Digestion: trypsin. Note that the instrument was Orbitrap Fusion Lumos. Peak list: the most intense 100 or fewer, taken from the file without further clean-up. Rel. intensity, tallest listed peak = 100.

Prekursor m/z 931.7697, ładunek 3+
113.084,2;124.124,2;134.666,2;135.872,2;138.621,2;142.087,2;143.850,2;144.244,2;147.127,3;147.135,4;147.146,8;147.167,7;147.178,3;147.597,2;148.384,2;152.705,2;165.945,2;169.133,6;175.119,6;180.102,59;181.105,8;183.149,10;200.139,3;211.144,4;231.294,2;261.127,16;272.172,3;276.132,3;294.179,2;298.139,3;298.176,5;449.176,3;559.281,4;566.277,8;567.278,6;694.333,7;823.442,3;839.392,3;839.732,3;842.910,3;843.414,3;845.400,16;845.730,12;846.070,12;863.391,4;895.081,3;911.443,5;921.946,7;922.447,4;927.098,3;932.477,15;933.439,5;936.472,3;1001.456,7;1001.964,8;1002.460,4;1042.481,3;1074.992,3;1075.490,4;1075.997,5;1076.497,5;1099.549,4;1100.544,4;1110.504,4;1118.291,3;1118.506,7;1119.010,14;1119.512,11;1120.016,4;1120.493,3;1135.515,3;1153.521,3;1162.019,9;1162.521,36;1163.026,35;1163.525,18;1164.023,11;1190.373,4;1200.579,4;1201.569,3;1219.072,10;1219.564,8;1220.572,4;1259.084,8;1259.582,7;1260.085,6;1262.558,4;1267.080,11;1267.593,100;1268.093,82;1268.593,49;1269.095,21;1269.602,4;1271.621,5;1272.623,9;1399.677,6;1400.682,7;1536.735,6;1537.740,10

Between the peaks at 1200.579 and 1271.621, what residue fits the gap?
The separation is 71.042, consistent with alanine (A) at residue mass 71.037.

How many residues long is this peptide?
23 residues long.

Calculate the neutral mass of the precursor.
Take the m/z, subtract 1.00728, multiply what remains by 3, and you get 2792.287 Da.

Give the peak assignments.
- 175.12: y1
- 566.28: y4
- 694.33: y5
- 936.47: y7
- 1200.58: y9
- 1271.62: y10
- 1399.68: y11
- 1536.74: y12
- 1001.46: y16^2
- 1074.99: y17^2
- 1118.51: y18^2
- 1162.02: y19^2
- 1267.08: y21^2
- 261.13: b2
- 1110.50: b10
- 294.18: b3-64
- 298.18: internal PLS
- 567.28: y4 isotope
- 1001.96: y16^2 isotope
- 1002.46: y16^2 2nd isotope
- 1075.49: y17^2 isotope
- 1076.00: y17^2 2nd isotope
- 1076.50: y17^2 3rd isotope
- 1119.01: y18^2 isotope
- 1119.51: y18^2 2nd isotope
- 1120.02: y18^2 3rd isotope
- 1400.68: y11 isotope
- 1537.74: y12 isotope

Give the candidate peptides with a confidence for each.
LM(ox)PLSSFC(cam)SAFHQATYNKQPMYR 99%

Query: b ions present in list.
b2 and b10.

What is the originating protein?
DNA (cytosine-5)-methyltransferase 3A (DNMT3A, Q9Y6K1), residues 344 to 366.